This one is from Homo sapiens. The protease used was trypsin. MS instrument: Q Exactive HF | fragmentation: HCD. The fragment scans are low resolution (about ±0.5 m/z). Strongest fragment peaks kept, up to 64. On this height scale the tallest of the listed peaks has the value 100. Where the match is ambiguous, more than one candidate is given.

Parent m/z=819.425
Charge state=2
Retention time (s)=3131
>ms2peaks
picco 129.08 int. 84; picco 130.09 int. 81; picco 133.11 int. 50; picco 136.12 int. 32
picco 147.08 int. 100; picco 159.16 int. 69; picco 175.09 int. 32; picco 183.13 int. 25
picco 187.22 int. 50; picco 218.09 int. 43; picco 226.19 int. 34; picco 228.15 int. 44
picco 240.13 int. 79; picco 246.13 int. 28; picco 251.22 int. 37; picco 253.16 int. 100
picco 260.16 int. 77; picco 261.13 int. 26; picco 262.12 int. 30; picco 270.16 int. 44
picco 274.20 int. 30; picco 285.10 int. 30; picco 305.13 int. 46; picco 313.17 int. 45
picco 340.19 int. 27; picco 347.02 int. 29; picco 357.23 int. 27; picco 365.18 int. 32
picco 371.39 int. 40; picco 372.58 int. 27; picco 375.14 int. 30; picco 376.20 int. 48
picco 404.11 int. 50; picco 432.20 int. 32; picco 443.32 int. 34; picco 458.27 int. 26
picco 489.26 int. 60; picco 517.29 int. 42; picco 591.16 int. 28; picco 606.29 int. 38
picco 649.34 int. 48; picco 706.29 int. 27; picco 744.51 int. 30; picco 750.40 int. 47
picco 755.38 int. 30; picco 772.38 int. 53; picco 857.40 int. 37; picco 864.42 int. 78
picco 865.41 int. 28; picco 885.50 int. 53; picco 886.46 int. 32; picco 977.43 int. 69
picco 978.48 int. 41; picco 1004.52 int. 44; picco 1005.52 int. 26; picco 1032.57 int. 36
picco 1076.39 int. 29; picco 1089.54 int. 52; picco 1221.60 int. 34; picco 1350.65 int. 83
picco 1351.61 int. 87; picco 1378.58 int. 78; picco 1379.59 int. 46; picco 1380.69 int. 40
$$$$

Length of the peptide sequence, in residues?
Number of residues: 13.

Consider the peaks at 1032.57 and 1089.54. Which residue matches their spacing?
Delta = 56.97; match: glycine (G) (residue mass 57.02).

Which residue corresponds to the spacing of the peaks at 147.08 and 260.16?
gap=113.08; residue=leucine or isoleucine (L/I); residue mass=113.08

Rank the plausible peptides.
LRPQNYLFGC[Carbamidomethyl]ELK (confidence 99%)

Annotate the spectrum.
y1-18: 129.08
immonium Y: 136.12
y1: 147.08
b2-17: 253.16
y2: 260.16
b2: 270.16
b7^2+: 443.32
y5: 606.29
b6-17: 755.38
b6: 772.38
b7: 885.50
b7 M+1: 886.46
b8: 1032.57
b9: 1089.54
b11: 1378.58
b11 M+1: 1379.59

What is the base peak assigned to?
m/z 253.16 is assigned as b2-17, that is, the first 2 residues (LR), charge 1+ after loss of ammonia.

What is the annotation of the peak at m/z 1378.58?
For m/z 1378.58, the assignment is b11: the first 11 residues (LRPQNYLFGCE), charge 1+.